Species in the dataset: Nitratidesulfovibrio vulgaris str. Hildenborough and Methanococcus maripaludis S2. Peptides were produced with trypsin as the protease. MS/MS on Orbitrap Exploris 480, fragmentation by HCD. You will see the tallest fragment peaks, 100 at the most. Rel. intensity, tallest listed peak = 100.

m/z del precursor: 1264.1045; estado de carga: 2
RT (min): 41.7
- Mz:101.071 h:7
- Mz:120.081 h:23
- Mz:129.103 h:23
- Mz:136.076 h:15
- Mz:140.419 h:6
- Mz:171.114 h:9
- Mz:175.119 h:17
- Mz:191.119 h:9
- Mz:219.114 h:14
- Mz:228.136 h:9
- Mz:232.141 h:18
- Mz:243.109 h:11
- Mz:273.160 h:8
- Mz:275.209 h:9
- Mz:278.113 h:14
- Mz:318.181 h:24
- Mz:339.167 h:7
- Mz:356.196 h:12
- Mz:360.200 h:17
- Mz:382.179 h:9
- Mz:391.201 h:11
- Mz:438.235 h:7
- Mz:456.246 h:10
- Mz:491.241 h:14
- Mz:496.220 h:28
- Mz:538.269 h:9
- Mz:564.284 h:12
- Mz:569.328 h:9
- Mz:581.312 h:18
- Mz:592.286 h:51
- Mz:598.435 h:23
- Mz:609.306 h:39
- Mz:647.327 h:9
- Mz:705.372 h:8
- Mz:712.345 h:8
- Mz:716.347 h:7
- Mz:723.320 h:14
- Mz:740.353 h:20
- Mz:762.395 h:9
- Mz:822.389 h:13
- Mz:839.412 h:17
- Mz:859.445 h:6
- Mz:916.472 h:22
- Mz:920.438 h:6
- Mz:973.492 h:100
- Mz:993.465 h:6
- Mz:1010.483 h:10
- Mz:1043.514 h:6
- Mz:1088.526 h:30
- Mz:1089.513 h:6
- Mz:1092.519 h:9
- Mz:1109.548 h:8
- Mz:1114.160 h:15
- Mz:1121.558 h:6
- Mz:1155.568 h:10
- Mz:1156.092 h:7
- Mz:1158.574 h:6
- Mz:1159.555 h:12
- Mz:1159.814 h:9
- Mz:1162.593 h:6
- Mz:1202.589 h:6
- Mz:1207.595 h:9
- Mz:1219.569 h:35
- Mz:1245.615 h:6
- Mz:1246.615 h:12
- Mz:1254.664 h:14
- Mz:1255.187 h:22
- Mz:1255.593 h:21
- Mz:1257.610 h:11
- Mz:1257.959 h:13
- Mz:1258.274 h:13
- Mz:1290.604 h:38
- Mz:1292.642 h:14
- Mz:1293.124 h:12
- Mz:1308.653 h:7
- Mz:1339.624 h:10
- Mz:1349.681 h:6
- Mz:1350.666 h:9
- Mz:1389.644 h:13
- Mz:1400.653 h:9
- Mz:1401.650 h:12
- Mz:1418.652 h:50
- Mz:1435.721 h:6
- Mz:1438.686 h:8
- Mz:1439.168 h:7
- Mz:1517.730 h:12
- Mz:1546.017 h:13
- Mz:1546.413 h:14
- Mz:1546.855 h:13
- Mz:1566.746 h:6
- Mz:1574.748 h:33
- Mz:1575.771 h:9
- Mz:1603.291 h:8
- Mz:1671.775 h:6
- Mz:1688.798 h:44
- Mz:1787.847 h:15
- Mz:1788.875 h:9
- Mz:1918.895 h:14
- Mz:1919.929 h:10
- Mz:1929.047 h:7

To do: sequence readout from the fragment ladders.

In neutral form, the 2+ precursor at m/z 1264.1045 has a mass of 2526.194 Da.

y ladder from the C-terminus, baseline water + proton = 19.018:
y1 175.119: +156.101 = R
y2 232.141: +57.022 = G
y3 360.200: +128.059 = Q
y4 491.241: +131.041 = M
y5 592.286: +101.045 = T
y6 705.372: +113.086 = L/I
y7 762.395: +57.023 = G
y9 916.472: +154.077 = a gap (could be G + P, in either order)
y10 973.492: +57.020 = G
y11 1088.526: +115.034 = D
y12 1219.569: +131.043 = M
y13 1290.604: +71.035 = A
y14 1418.652: +128.048 = Q
y15 1517.730: +99.078 = V
y16 1574.748: +57.018 = G
y17 1688.798: +114.050 = N
y18 1787.847: +99.049 = V
y19 1918.895: +131.048 = M
The whole peptide (MH+) lies 608.31 above the last y ion, matching a gap that this step does not resolve

Starting from a proton (1.007), the b series reads from the N-terminus:
b2 219.114: +218.107 = a gap (could be A + F, in either order)
b3 382.179: +163.065 = Y
b4 496.220: +114.041 = N
b5 609.306: +113.086 = L/I
b6 740.353: +131.047 = M
b7 839.412: +99.059 = V
b9 1010.483: +171.071 = a gap (could be G + N, in either order)
b10 1109.548: +99.065 = V
b12 1308.653: +199.105 = a gap (could be A + Q, in either order)

Partial sequence: [218.107]YNLMVNGVQAMDG[154.077]GLTMQGR. L stands for leucine or isoleucine, which have the same mass.

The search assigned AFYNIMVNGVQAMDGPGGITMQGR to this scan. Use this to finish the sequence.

Gap 218.107 -> AF (218.106)
Gap 154.077 -> PG (154.074)
Total: 2526.182 Da calculated, 2526.194 Da from the precursor.

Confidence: 99%
Annotation: 101.07 (Q immonium), 120.08 (F immonium), 136.08 (Y immonium), 171.11 (internal-GI), 175.12 (y(1)), 191.12 (a(2)), 219.11 (b(2)), 228.14 (internal-NI), 232.14 (y(2)), 278.11 (internal-YN), 356.20 (internal-GVQA), 360.20 (y(3)), 382.18 (b(3)), 391.20 (internal-YNI), 491.24 (y(4)), 496.22 (b(4)), 538.27 (internal-FYNI), 581.31 (a(5)), 592.29 (y(5)), 609.31 (b(5)), 705.37 (y(6)), 723.32 (b(6)-NH3), 740.35 (b(6)), 762.40 (y(7)), 822.39 (b(7)-NH3), 839.41 (b(7)), 916.47 (y(9)), 973.49 (y(10)), 993.47 (b(9)-NH3), 1010.48 (b(9)), 1088.53 (y(11)), 1092.52 (b(10)-NH3), 1109.55 (b(10)), 1219.57 (y(12)), 1255.59 (parent-NH3^2), 1290.60 (y(13)), 1308.65 (b(12)), 1400.65 (y(14)-H2O), 1401.65 (y(14)-NH3), 1418.65 (y(14)), 1517.73 (y(15)), 1574.75 (y(16)), 1671.78 (y(17)-NH3), 1688.80 (y(17)), 1787.85 (y(18)), 1918.90 (y(19))